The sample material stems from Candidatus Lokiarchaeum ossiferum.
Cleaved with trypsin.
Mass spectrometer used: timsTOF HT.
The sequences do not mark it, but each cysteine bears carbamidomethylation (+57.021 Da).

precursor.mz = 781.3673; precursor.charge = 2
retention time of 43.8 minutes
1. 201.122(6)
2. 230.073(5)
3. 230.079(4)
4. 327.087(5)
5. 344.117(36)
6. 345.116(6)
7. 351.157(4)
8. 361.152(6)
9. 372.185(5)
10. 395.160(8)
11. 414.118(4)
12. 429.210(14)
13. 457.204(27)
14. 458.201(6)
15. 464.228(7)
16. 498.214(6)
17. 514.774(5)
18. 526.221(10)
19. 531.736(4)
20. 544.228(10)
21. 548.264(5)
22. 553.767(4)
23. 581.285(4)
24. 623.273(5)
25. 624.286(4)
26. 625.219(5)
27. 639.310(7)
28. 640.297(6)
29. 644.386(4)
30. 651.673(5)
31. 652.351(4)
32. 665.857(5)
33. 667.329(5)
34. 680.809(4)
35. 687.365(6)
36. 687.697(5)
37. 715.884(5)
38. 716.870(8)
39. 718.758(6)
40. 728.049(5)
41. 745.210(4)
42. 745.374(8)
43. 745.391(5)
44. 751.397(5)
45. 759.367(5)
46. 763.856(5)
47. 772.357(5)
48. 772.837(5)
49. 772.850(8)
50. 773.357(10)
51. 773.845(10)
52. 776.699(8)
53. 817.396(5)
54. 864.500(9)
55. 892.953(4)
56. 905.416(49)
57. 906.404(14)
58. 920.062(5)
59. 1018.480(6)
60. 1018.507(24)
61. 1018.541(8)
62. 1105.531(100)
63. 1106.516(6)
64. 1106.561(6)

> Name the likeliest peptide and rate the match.
DNNISLCNDLIDR (prob. 99%)

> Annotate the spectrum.
201.122: internal IS, 230.079: b2+, 344.117: b3+, 361.152: internal SLC, 429.210: a4+, 457.204: b4+, 526.221: b5-H2O+, 544.228: b5+, 639.310: b6-H2O+, 640.297: b6-NH3+, 745.391: y6+, 772.357: parent-H2O++, 772.850: parent-NH3++, 773.357: parent-NH3++ isotope, 905.416: y7+, 1018.507: y8+, 1105.531: y9+